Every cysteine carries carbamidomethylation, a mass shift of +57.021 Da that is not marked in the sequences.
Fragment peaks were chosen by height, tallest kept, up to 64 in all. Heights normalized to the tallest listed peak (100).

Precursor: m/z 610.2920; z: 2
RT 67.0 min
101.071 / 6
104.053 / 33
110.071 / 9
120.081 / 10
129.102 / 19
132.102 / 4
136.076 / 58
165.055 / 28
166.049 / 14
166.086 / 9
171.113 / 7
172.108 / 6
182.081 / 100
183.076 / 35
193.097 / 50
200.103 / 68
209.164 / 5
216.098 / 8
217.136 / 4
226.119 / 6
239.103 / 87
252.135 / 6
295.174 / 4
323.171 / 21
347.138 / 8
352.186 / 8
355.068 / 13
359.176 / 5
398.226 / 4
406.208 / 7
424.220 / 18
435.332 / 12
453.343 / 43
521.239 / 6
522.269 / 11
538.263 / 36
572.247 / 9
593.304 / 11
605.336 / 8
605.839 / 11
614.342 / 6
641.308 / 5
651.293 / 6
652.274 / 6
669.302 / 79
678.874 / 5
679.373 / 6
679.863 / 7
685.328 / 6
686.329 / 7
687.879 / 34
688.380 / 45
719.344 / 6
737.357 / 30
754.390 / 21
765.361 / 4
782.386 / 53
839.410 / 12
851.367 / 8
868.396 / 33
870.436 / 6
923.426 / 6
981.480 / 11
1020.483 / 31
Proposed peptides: {"AQPPGATNMIGY": "almost certain"}
Formula: C53H82N14O17S; Calculated monoisotopic mass: 1218.5703 Da; Error: -0.7 ppm; Matched intensity: 53%; Bonds covered: 7 of 11; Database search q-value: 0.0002; Protein match: Probable ATP-dependent RNA helicase DDX17 (DDX17, Q92841); Taxon: Homo sapiens
Marked peaks: {"y1": 182.081, "y2": 239.103, "y3": 352.186, "y9": 923.426, "y10": 1020.483, "b2": 200.103, "b6": 522.269, "b8": 737.357, "b9": 868.396, "b10": 981.480, "b2-NH3": 183.076, "b8-H2O": 719.344, "b9-NH3": 851.367, "a2": 172.108, "internal-IG": 171.113, "internal-TN": 216.098, "internal-QP": 226.119, "internal-PPG": 252.135, "internal-QPP": 323.171, "internal-TNM": 347.138, "internal-NMI": 359.176, "internal-PPGAT": 424.220, "internal-PPGATN": 538.263, "internal-PGATNM": 572.247, "imm. Q": 101.071, "imm. M": 104.053, "imm. Y": 136.076}

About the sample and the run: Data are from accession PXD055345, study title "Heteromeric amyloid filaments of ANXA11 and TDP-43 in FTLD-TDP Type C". Organism: Homo sapiens. The sample: material: prefrontal cortex, sarkosyl-insoluble filament extract; clinical group: FTLD-TDP type C; extract: sarkosyl-insoluble, chymotrypsin digest; fraction: 3. The peptides come from proteins digested with chymotrypsin. These are HCD spectra acquired on Q Exactive Plus.